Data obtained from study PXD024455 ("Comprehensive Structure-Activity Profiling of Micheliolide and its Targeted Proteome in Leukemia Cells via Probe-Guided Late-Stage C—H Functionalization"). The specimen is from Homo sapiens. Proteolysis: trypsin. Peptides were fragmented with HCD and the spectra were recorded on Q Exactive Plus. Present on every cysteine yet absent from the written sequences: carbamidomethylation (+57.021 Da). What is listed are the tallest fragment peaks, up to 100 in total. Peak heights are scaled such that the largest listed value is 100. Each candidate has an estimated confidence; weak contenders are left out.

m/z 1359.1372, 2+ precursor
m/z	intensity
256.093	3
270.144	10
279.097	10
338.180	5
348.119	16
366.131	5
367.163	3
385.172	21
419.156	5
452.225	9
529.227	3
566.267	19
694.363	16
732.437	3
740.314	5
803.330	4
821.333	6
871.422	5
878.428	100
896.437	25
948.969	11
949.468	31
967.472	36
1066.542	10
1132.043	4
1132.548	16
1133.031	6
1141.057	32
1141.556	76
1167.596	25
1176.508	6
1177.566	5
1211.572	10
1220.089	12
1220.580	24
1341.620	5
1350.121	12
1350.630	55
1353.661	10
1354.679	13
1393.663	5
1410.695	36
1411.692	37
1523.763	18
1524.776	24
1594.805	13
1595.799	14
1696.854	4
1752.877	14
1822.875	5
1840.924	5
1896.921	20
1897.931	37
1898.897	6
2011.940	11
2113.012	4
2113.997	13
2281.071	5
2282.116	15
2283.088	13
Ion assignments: {"y2 +YR": 338.180, "y3 +N": 452.225, "y4 +N": 566.267, "y5 +K": 694.363, "y6 +W(ox)": 896.437, "y7 +A": 967.472, "y8 +V": 1066.542, "y9 +T": 1167.596, "y10 +W": 1353.661, "y11 +G": 1410.695, "y12 +L": 1523.763, "y13 +A": 1594.805, "y15 +GT": 1752.877, "y17 +GS": 1896.921, "y17++": 948.969, "y18 +D": 2011.940, "y19 +T": 2113.012, "y21 +PA": 2281.071, "y21++": 1141.057, "y23++ +SA": 1220.089, "b2 +YD": 279.097, "b3 +S": 366.131, "b8": 821.333, "y11-NH3": 1393.663, "y16-NH3": 1822.875, "y21-H2O++": 1132.043, "y21-NH3++": 1132.548, "y23-NH3++": 1211.572, "b3-H2O": 348.119, "b4-H2O": 419.156, "b8-H2O": 803.330, "parent-H2O++": 1350.121, "parent-NH3++": 1350.630, "int(PAT)": 270.144, "int(PATD)": 385.172, "int(PATDGS)": 529.227, "y21++ isotope": 1141.556, "y23++ isotope": 1220.580, "y11 isotope": 1411.692, "y12 isotope": 1524.776, "y13 isotope": 1595.799, "y17 isotope": 1897.931}
Ranking:
#1 YDSAPATDGSGTALGWTVAW(ox)KNNYR (prob. 90%)
Modified residues: oxidation on W20
Molecular formula: C120H173N33O40
Share of listed intensity explained: 75%
Cleavages seen: 19 of 24
Protein match: Streptavidin (P22629)
Protein positions: 84-108
Taxon: Streptomyces avidinii
Precursor neutral mass: 2716.260 Da
Order not shown by the fragments: Y1-D2, P5-A6, G9-S10, G11-T12, Y24-R25